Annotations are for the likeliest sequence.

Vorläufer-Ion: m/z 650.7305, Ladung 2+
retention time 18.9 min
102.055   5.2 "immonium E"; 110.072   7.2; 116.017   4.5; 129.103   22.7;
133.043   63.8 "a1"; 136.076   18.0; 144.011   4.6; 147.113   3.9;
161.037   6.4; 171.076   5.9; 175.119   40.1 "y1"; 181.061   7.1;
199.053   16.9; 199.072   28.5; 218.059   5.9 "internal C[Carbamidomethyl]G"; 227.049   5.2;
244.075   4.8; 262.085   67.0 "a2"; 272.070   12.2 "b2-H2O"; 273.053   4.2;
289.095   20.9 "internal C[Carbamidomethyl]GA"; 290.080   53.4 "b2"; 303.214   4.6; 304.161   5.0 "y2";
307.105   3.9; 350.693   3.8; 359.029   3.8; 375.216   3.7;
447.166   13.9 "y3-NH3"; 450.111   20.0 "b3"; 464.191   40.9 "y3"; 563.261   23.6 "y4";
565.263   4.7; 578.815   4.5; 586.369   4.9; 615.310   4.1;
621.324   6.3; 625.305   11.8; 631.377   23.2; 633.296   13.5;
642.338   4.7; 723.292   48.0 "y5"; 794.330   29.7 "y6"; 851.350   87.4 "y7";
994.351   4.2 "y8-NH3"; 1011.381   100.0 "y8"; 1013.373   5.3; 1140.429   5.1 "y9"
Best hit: C[Carbamidomethyl]EC[Carbamidomethyl]GAC[Carbamidomethyl]VC[Carbamidomethyl]ER
Posterior probability: 0.99
Molecular formula: C46H77N17O19S4; Theoretical neutral mass: 1299.4464 Da; Matched intensity: 73%; From protein: Integrin beta (DPMN_058426, A0A9D4HFH2); Residues: 616-625; Protein's organism: Dreissena polymorpha

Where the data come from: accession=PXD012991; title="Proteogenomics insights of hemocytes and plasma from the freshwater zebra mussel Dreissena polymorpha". The sample under study is from Dreissena polymorpha. Digestion: trypsin. The instrument was Q Exactive.